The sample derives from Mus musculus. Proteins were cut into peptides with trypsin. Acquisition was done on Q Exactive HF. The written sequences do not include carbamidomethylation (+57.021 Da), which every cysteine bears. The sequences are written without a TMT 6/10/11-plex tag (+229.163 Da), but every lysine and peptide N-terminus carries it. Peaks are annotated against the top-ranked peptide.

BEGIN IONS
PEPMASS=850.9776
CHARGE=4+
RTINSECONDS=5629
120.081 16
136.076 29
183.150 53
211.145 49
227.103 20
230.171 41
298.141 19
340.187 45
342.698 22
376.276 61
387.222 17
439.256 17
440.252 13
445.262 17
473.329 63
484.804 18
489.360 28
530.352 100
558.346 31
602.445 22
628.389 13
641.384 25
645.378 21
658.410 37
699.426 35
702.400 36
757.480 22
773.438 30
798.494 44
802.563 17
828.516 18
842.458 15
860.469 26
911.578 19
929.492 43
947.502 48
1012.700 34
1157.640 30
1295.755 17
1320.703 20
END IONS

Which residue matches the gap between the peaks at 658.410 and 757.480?
The spacing of 99.070 matches valine (V), whose residue mass is 99.068.

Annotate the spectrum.
y1 376.276
y2 473.329
y3 530.352
y4 658.410
y5 757.480
y6 828.516
y11 1295.755
b3 445.262
b4 558.346
b5 645.378
b6 702.400
b7 773.438
b8 860.469
b9 947.502
b11 1157.640
b12 1320.703
y4-NH3 641.384
b8-H2O 842.458
b9-H2O 929.492
internal PL-CO 183.150
internal PL 211.145
internal PE 227.103
internal PEA 298.141
internal PLE 340.187
internal PLEV 439.256
immonium F 120.081
immonium Y 136.076
whole tag 230.171

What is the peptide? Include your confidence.
GSALSGASSPLYPLEVSFLPEAGLAVQGPK, 0.99